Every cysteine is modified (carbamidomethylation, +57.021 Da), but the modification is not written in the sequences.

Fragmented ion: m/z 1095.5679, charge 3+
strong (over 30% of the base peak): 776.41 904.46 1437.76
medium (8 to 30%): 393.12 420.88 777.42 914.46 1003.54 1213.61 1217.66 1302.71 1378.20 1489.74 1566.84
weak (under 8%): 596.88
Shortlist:
* MNTALVHFALDYLTEKGYTLVQPPYMIR (90%)
Chemical formula: C152H234N36O41S2; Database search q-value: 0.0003; Measured neutral mass: 3283.682 Da; Order not fixed by the main ion series: M1-F8, A9-D11, Y12-L13, T14-K16, G17-Y18, T19-L20, P23-R28
Interpreted peaks: 776.41: y6, 904.46: y7, 914.46: b8, 1003.54: y8, 1213.61: b11, 1217.66: y10, 1437.76: y12, 1489.74: b13

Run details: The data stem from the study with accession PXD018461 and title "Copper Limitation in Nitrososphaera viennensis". The material is from Nitrososphaera viennensis EN76. Enzyme: trypsin. Tandem mass spectra were obtained on Q Exactive Plus. Multiply charged fragments may be listed at their singly charged m/z, since the data were charge-deconvoluted.